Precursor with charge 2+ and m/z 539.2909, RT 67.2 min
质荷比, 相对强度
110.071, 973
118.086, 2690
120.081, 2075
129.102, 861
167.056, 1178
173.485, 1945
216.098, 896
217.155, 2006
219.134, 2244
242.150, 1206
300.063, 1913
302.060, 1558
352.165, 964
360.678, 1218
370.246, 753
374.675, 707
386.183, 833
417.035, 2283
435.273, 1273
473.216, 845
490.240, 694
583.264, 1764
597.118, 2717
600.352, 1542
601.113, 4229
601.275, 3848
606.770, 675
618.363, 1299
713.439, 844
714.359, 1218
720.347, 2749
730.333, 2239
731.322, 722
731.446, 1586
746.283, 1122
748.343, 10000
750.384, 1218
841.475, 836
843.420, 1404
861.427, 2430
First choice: FTHSQFIVV (confidence 99%)
Modified residues: none
Formula: C52H76N12O13
Theoretical neutral mass: 1076.5655 Da
Error: +1.6 ppm
Bond coverage: 6 of 8
Protein match: Structural maintenance of chromosomes protein 2 (SMC2, O95347)
Organism: Homo sapiens
Assignments: immonium H at 110.071, y1 at 118.086, immonium F at 120.081, internal SQ at 216.098, y2 at 217.155, b6^2 at 374.675, b3 at 386.183, b4 at 473.216, b5-18 at 583.264, b5 at 601.275, a6 at 720.347, b6-18 at 730.333, b6-17 at 731.322, b6 at 748.343, b7-18 at 843.420, b7 at 861.427

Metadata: The sample analysed here came from Homo sapiens. Recorded for this sample: run type: fraction series; strain: SK-N-MC expressing HLA-A*02:01; material: cells; health: Ewing sarcoma; treatment: untreated; extract: HLA class I peptides (bb7.2 immunoprecipitation); fraction: 3. Enzyme: none (no digestion step). Acquisition was done on Orbitrap Fusion.